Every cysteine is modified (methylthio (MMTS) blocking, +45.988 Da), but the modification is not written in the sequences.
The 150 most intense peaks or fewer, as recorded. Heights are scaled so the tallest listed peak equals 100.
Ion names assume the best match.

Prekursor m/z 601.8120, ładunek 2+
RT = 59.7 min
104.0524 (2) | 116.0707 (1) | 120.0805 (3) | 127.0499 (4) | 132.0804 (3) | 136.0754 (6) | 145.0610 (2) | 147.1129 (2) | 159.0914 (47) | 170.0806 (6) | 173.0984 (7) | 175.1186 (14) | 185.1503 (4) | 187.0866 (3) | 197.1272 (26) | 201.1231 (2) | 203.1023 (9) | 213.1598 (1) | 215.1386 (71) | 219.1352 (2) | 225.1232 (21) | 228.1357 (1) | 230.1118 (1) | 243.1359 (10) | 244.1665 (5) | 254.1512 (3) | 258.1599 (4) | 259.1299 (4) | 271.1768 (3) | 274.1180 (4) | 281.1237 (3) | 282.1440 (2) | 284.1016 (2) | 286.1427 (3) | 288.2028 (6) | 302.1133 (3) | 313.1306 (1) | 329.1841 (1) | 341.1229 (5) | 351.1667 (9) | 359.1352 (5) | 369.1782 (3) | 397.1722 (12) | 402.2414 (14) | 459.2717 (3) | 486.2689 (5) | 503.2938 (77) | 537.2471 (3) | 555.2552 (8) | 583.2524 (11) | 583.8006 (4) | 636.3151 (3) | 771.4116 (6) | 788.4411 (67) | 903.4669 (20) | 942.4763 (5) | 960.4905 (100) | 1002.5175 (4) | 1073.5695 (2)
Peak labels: 960.4905 y8, 503.2938 y4, 215.1386 a2, 788.4411 y6, 159.0914 imm W, 225.1232 b2-H2O, 903.4669 y7, 402.2414 y3, 175.1186 y1, 397.1722 b4-H2O, 583.2524 b5-H2O, 243.1359 b2, 288.2028 y2, 771.4116 y6-NH3, 359.1352 int(GDW), 942.4763 y8-H2O, 486.2689 y4-NH3, 274.1180 int(DW-CO), 302.1133 int(DW), 271.1768 y2-NH3, 1073.5695 y9, 282.1440 b3-H2O, 201.1231 int(VT), 329.1841 int(TNL), 228.1357 int(NL)
Hits:
1) ELGDWVTNLR (confident, 99%)
Chemical formula: C53H83N15O17 | Precursor mass error: +0.3 ppm | Explained intensity: 78% | Backbone bonds with an ion: 8 of 9 | Order not shown by the fragments: W5-V6

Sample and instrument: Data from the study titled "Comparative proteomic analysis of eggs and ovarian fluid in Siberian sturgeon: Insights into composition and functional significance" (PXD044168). Species sampled: Acipenser baerii. The enzyme used for digestion was trypsin. The instrument was Orbitrap Exploris 480.